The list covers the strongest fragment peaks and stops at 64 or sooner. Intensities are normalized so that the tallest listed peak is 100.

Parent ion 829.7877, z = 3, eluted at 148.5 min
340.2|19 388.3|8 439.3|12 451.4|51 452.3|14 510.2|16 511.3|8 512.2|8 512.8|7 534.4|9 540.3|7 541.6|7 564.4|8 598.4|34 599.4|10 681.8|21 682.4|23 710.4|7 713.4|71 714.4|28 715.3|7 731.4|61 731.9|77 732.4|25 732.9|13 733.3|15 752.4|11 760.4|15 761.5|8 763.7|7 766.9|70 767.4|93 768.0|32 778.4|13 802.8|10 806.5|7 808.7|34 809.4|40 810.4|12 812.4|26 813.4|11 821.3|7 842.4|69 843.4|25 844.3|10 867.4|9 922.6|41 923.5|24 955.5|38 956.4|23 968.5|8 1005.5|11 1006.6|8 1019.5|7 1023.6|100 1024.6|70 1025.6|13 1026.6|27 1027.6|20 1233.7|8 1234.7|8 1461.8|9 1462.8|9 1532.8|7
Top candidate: (tmtpro)-EEFVLTPIEVAIEDM(ox)K(tmtpro)
Assignment confidence: 0.99
Elemental formula: C100[13C]14H185N19[15N]4O35S
Calculated mass: 2486.3475 Da
Error: -2.5 ppm
Cleavages seen: 12 of 15
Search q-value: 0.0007
Protein match: Dedicator of cytokinesis protein 8 (DOCK8, Q8NF50)
Location: 1938-1953
Residues the ladder does not order: E1-F3, P7-I8
Peak identities:
340.2|19(unknown) 388.3|8(unknown) 439.3|12(unknown) 451.4|51(y1) 452.3|14(y1+i) 510.2|16(unknown) 511.3|8(unknown) 512.2|8(unknown) 512.8|7(unknown) 534.4|9(unknown) 540.3|7(unknown) 541.6|7(unknown) 564.4|8(unknown) 598.4|34(y2) 599.4|10(y2+i) 681.8|21(b9^2) 682.4|23(unknown) 710.4|7(b3) 713.4|71(y3) 714.4|28(y3+i) 715.3|7(unknown) 731.4|61(unknown) 731.9|77(b10^2) 732.4|25(unknown) 732.9|13(unknown) 733.3|15(unknown) 752.4|11(unknown) 760.4|15(unknown) 761.5|8(unknown) 763.7|7(unknown) 766.9|70(unknown) 767.4|93(b11^2) 768.0|32(unknown) 778.4|13(unknown) 802.8|10(unknown) 806.5|7(unknown) 808.7|34(unknown) 809.4|40(b4) 810.4|12(b4+i) 812.4|26(unknown) 813.4|11(unknown) 821.3|7(unknown) 842.4|69(y4) 843.4|25(y4+i) 844.3|10(unknown) 867.4|9(unknown) 922.6|41(b5) 923.5|24(b5+i) 955.5|38(y5) 956.4|23(y5+i) 968.5|8(unknown) 1005.5|11(b6-H2O) 1006.6|8(b6-H2O+i) 1019.5|7(unknown) 1023.6|100(b6) 1024.6|70(b6+i) 1025.6|13(unknown) 1026.6|27(y6) 1027.6|20(unknown) 1233.7|8(b8) 1234.7|8(unknown) 1461.8|9(b10) 1462.8|9(b10+i) 1532.8|7(b11)

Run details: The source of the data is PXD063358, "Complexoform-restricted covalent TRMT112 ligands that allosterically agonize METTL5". The material is from Homo sapiens. Chemical proteomic (activity-based protein profiling) study of bicyclopyrrolidine acrylamide stereoprobes to find proteins they engage stereoselectively in human cancer cells, leading to a TRMT112 ligand that acts only in the METTL5 complex. These runs are fractions of one TMT multiplex from protein-directed ABPP in Ramos cells pretreated with non-alkyne competitors or DMSO and then with stereomatched alkyne probes. Experimental condition: strain: Ramos; material: cells; extract: streptavidin enrichment of probe-labelled proteins (protein-directed ABPP); method: TMT multiplex, MS3, Orbitrap; multiplexed conditions: DMSO or competitors FWG-1A, FWG-1B, FWG-2A, FWG-2B (50 µM, 3 h) followed by alkyne probes FWG-3A, FWG-3B, FWG-4A, FWG-4B (10 µM, 1 h); fraction: 06. The sample was digested using trypsin. The fragments were produced by CID. Expect fragment mass errors of up to 0.5 m/z.